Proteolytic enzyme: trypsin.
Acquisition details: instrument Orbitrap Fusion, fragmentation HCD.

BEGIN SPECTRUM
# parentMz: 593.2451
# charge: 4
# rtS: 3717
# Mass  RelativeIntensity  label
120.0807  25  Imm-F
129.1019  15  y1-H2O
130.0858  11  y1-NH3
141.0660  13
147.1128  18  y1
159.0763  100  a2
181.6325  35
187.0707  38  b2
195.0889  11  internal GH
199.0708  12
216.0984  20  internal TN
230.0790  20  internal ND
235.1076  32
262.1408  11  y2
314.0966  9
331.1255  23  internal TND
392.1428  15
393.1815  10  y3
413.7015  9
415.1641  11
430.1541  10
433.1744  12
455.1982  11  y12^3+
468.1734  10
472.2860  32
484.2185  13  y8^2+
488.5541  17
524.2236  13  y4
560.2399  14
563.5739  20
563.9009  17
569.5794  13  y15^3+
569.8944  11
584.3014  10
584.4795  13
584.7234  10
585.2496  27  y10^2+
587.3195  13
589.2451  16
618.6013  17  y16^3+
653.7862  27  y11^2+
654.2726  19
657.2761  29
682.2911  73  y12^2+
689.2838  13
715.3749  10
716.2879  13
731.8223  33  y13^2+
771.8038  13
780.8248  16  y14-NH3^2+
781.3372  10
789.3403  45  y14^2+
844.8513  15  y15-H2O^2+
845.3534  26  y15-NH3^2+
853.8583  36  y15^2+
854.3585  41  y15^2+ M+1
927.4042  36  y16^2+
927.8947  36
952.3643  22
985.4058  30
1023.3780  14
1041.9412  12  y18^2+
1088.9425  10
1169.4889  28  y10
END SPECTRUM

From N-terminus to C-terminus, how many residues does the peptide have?
Residues: 21.

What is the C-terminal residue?
It is lysine (K).

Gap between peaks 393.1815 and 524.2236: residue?
With a residue mass of 131.0405, methionine (M) matches the gap of 131.0421.

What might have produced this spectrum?
1) DATNDFEDVGHSDTARDMMDK | 0.99

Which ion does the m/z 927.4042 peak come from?
It is y16^2+ at m/z 927.4042: the last 16 residues (FEDVGHSDTARDMMDK), charge 2+.

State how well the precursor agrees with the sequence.
Compared with the calculated m/z (593.2457), the error amounts to -1.0 ppm.